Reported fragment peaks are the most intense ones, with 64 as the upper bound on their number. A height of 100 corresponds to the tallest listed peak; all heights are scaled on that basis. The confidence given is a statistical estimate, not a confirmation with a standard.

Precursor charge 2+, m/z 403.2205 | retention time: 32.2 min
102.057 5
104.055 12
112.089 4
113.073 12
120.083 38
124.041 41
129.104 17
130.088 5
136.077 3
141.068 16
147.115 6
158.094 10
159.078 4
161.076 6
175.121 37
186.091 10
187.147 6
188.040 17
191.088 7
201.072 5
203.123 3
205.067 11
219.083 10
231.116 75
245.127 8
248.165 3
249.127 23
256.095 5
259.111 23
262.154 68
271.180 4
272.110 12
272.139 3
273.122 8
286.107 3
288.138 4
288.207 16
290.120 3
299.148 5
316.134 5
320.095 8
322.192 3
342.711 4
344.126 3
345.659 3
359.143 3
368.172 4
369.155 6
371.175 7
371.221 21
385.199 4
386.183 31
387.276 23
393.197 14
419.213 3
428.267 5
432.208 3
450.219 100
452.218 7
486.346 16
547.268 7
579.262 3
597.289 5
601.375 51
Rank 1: GM(+15.99)DVVLR - firm, 99%
Modified residues: oxidation on M2 | Molecular formula: C33H60N10O11S | Calculated monoisotopic mass: 804.4164 Da | Intensity explained: 26% | Cleavages seen: 5 of 6 | Protein's organism: Leuconostoc gasicomitatum | Order taken from the database: G1-M2
Fragment annotation: 601.38 -> y5, 175.12 -> y1, 387.28 -> y3, 371.22 -> p-CH4SO^2, 288.21 -> y2, 486.35 -> y4, 141.07 -> b2-CH4SO, 104.06 -> imm. M, 205.07 -> b2, 158.09 -> y1-NH3, 320.10 -> b3, 256.10 -> b3-CH4SO, 271.18 -> y2-NH3, 112.09 -> imm. R-NH3

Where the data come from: Experimental condition: material: bacterial cells; medium: meat simulation medium; time: exponential growth phase. The enzyme used for digestion was trypsin. Which instrument and fragmentation? Q Exactive HF-X and HCD.